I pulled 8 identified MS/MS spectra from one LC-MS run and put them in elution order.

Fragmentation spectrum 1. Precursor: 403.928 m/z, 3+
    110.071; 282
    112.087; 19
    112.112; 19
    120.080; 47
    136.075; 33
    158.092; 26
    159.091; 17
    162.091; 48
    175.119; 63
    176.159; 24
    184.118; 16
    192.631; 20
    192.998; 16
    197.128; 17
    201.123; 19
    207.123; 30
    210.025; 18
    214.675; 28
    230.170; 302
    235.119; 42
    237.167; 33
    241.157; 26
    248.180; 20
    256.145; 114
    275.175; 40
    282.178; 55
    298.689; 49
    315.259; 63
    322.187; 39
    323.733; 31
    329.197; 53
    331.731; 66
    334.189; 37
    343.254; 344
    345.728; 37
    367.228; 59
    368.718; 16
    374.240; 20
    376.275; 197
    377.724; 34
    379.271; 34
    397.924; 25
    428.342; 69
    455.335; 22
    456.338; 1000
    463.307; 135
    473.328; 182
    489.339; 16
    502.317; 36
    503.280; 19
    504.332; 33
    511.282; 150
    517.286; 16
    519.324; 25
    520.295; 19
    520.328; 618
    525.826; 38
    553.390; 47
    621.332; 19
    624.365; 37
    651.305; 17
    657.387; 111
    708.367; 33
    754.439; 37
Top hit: [TMT6plex]-LIPHGSK[TMT6plex], probability 99%
Residues whose order the peaks leave open: none
Identified fragments: 110.071 [immonium H] | 207.123 [internal PH-CO] | 230.170 [tag ion] | 235.119 [internal PH] | 315.259 [a1] | 329.197 [y4 2+] | 343.254 [b1] | 345.728 [b4 2+] | 368.718 [y5-H2O 2+] | 374.240 [b5 2+] | 376.275 [y1] | 377.724 [y5 2+] | 397.924 [p-H2O 3+] | 428.342 [a2] | 456.338 [b2] | 463.307 [y2] | 502.317 [y3-H2O] | 520.328 [y3] | 553.390 [b3] | 657.387 [y4] | 754.439 [y5]

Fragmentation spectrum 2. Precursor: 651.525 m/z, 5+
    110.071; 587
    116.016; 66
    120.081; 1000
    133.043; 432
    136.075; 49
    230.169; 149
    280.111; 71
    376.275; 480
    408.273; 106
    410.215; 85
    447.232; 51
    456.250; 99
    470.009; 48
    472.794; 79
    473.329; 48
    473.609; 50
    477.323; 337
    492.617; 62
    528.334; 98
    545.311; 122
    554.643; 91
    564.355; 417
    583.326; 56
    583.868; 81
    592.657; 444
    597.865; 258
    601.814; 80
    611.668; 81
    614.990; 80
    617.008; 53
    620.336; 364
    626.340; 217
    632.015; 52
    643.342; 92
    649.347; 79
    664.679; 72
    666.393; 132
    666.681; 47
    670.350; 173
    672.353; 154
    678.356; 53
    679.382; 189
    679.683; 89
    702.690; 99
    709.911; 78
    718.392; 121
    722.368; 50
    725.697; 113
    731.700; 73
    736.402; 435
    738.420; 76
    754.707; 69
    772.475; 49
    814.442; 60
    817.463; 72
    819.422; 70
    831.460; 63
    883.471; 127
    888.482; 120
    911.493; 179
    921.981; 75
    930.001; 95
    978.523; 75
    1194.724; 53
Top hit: [TMT6plex]-LK[TMT6plex]DELHHSGWNTC[Carbamidomethyl]SSC[Carbamidomethyl]FGDSTK[TMT6plex], probability 99%
Residues whose order the peaks leave open: L1-D3, L5-H6, S14-C16
Identified fragments: 110.071 [immonium H] | 120.081 [immonium F] | 133.043 [immonium C(cam)] | 230.169 [tag ion] | 376.275 [y1] | 408.273 [b3 2+] | 472.794 [b4 2+] | 473.609 [b8 3+] | 477.323 [y2] | 492.617 [b9 3+] | 554.643 [b10 3+] | 564.355 [y3] | 592.657 [b11 3+] | 597.865 [b6 2+] | 626.340 [b12 3+] | 666.393 [b7 2+] | 679.382 [y4] | 679.683 [b13 3+] | 709.911 [b8 2+] | 718.392 [y5-H2O] | 736.402 [y5] | 738.420 [b9 2+] | 831.460 [b10 2+] | 883.471 [y6] | 888.482 [b11 2+] | 930.001 [b12-H2O 2+] | 1194.724 [b6]

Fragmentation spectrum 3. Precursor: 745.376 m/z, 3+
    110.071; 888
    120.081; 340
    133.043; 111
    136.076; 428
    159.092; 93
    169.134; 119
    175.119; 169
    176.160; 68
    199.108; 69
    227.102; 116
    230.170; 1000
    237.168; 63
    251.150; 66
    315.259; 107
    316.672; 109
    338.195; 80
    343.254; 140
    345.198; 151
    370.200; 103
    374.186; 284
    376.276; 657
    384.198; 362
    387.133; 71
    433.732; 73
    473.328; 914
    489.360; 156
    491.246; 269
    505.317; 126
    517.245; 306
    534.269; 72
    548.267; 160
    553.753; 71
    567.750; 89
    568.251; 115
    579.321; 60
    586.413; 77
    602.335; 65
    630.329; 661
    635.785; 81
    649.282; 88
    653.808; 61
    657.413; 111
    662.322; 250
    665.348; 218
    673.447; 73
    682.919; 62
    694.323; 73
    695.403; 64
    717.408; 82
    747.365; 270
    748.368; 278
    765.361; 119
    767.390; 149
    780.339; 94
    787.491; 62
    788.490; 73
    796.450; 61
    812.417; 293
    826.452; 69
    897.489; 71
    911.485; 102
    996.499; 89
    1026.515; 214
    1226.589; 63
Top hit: [TMT6plex]-N[Deamidated]GDLHVDNIDVFC[Carbamidomethyl]EK[TMT6plex], probability 99%
Residues whose order the peaks leave open: G2-D3
Identified fragments: 110.071 [immonium H] | 120.081 [immonium F] | 133.043 [immonium C(cam)] | 230.170 [tag ion] | 251.150 [internal LH] | 345.198 [b1] | 376.276 [y1] | 384.198 [b5 2+] | 433.732 [b6 2+] | 491.246 [b7 2+] | 505.317 [y2] | 517.245 [b3] | 548.267 [b8 2+] | 602.335 [a4] | 630.329 [b4] | 653.808 [b10-NH3 2+] | 662.322 [b10 2+] | 665.348 [y3] | 767.390 [b5] | 812.417 [y4] | 911.485 [y5] | 1026.515 [y6]

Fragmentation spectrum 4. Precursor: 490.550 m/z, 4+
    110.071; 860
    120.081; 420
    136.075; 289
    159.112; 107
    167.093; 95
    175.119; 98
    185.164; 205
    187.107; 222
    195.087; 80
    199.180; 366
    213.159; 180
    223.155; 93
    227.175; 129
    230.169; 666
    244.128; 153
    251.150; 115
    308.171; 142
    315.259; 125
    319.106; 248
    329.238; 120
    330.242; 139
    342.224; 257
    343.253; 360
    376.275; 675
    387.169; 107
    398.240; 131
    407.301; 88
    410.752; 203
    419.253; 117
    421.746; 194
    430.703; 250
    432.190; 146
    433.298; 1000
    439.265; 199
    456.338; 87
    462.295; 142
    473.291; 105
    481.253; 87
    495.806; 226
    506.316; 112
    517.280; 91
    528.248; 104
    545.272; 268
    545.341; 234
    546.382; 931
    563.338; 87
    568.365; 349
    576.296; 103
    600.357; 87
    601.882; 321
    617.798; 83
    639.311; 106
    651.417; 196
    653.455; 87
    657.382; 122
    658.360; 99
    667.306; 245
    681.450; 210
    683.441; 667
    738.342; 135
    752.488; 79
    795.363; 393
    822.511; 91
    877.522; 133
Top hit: LLGNM[Oxidation]IVIVLGHHLGK[TMT6plex], probability 99%
Residues whose order the peaks leave open: G3-N4
Identified fragments: 110.071 [immonium H] | 167.093 [internal GH-CO] | 185.164 [internal IV-CO] | 195.087 [internal GH] | 199.180 [a2] | 213.159 [internal IV] | 223.155 [internal HL-CO] | 227.175 [b2] | 230.169 [tag ion] | 251.150 [internal HL] | 308.171 [internal LGH] | 319.106 [internal GNM[Oxidation]] | 342.224 [y4 2+] | 376.275 [y1] | 398.240 [b4] | 410.752 [y5 2+] | 432.190 [internal LGNM[Oxidation]] | 433.298 [y2] | 439.265 [y6 2+] | 495.806 [y7 2+] | 517.280 [a5] | 528.248 [b5-NH3] | 545.272 [b5] | 545.341 [y8 2+] | 546.382 [y3] | 601.882 [y9 2+] | 651.417 [y10 2+] | 658.360 [b6] | 683.441 [y4] | 877.522 [y6]

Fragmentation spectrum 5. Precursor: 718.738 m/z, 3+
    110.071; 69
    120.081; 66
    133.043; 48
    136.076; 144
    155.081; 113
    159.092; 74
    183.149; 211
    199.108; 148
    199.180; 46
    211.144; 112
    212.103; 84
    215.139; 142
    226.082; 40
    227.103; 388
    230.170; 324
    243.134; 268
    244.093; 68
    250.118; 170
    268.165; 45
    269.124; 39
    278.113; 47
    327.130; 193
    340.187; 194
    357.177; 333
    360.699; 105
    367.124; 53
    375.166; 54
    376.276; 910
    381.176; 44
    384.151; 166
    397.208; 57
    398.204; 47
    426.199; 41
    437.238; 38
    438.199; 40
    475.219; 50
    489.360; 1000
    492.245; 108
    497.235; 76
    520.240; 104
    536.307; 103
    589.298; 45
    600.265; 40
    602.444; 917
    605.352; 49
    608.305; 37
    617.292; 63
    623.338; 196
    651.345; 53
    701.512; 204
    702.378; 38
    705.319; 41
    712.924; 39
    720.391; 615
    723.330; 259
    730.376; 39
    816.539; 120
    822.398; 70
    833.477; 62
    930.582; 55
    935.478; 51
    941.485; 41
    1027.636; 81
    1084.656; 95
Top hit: LGNAGIAALC[Carbamidomethyl]PGLLLPSC[Carbamidomethyl]K[TMT6plex], probability 90%
Residues whose order the peaks leave open: L1-C10, P11-L14
Identified fragments: 133.043 [immonium C(cam)] | 230.170 [tag ion] | 268.165 [internal PGL] | 360.699 [y4 2+] | 376.276 [y1] | 536.307 [y2] | 623.338 [y3] | 651.345 [b8-NH3] | 702.378 [y4-H2O] | 720.391 [y4] | 833.477 [y5] | 941.485 [b10]

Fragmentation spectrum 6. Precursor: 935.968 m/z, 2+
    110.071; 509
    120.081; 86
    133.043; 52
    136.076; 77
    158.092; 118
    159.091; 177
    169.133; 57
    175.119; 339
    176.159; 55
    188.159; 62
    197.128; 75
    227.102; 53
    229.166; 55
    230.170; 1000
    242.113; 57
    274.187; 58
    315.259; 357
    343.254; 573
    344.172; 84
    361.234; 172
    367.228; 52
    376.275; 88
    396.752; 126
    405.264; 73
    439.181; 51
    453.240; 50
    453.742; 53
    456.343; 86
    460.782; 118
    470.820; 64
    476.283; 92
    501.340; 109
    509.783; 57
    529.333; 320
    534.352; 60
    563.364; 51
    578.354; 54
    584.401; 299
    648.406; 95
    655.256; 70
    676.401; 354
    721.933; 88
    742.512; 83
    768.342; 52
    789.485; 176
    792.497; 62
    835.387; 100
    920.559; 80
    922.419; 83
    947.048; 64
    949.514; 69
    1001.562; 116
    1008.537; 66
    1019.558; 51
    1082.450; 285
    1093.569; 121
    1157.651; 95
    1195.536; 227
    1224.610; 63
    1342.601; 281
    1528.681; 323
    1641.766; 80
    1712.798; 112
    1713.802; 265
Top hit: [TMT6plex]-LWFIC[Carbamidomethyl]SGMGTQWR, probability 99%
Residues whose order the peaks leave open: G9-W12
Identified fragments: 120.081 [immonium F] | 133.043 [immonium C(cam)] | 158.092 [y1-NH3] | 159.091 [immonium W] | 175.119 [y1] | 230.170 [tag ion] | 315.259 [a1] | 343.254 [b1] | 344.172 [y2-NH3] | 501.340 [a2] | 529.333 [b2] | 648.406 [a3] | 676.401 [b3] | 789.485 [b4] | 835.387 [y7] | 922.419 [y8] | 949.514 [b5] | 1082.450 [y9] | 1093.569 [b7] | 1195.536 [y10] | 1224.610 [b8] | 1342.601 [y11] | 1528.681 [y12]

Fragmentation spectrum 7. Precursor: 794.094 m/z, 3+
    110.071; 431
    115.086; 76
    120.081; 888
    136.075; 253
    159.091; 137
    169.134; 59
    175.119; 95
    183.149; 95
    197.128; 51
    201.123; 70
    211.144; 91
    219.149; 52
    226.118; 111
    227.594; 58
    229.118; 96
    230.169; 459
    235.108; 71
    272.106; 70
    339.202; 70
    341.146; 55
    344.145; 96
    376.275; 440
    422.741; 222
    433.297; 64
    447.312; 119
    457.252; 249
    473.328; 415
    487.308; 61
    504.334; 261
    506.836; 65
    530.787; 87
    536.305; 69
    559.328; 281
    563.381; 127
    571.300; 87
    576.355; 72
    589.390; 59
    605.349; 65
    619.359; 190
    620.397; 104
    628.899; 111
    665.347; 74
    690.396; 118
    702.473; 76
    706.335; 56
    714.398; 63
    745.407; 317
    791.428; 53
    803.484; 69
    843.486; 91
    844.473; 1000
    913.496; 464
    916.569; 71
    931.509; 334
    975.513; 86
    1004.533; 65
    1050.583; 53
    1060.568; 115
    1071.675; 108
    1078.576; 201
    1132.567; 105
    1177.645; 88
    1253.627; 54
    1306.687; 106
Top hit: [TMT6plex]-TIDWVSFVEVMPQN[Deamidated]QK[TMT6plex], probability 99%
Residues whose order the peaks leave open: T1-D3, P12-Q13
Identified fragments: 120.081 [immonium F] | 159.091 [immonium W] | 201.123 [internal ID-CO] | 226.118 [internal PQ] | 229.118 [internal ID] | 230.169 [tag ion] | 235.108 [internal SF] | 341.146 [internal PQN[Deamidated]] | 376.275 [y1] | 422.741 [y5 2+] | 487.308 [y2-NH3] | 504.334 [y2] | 559.328 [b3] | 619.359 [y3] | 745.407 [b4] | 844.473 [b5] | 913.496 [b6-H2O] | 931.509 [b6] | 975.513 [y6] | 1050.583 [a7] | 1060.568 [b7-H2O] | 1078.576 [b7] | 1177.645 [b8] | 1306.687 [b9]

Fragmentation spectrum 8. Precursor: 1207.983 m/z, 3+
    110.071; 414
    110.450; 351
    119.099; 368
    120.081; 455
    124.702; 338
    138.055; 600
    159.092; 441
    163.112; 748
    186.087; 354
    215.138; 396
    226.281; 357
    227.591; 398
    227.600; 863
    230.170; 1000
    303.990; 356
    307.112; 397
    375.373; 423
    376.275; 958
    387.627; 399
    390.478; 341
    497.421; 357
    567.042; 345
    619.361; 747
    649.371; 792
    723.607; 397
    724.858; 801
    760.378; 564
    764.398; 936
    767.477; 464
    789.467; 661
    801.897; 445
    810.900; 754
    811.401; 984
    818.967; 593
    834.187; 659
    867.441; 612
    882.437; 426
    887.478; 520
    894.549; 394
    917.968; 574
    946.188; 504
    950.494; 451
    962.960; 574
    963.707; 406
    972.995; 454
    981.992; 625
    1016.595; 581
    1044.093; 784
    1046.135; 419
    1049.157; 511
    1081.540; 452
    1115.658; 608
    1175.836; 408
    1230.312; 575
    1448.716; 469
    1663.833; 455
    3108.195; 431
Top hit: [TMT6plex]-K[TMT6plex]MQDQDEDATLTQLATAWVNLAVGGEK[TMT6plex] with an M+2 precursor, probability 90%
Residues whose order the peaks leave open: K1-D8, L14-W18, N20-L21, A22-V23, G24-E26
Identified fragments: 159.092 [immonium W] | 230.170 [tag ion] | 376.275 [y1] | 619.361 [y4] | 724.858 [b8 2+] | 760.378 [b9 2+] | 789.467 [y6] | 801.897 [b10-H2O 2+] | 810.900 [b10 2+] | 811.401 [b10 2+ M+1] | 867.441 [b11 2+] | 917.968 [b12 2+] | 972.995 [b13-H2O 2+] | 981.992 [b13 2+] | 1016.595 [y8] | 1115.658 [y9] | 1448.716 [b8]

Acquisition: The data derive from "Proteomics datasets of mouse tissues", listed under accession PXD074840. Taxonomy: Mus musculus. Digestion enzyme: trypsin. Instrument: Orbitrap Exploris 240, HCD.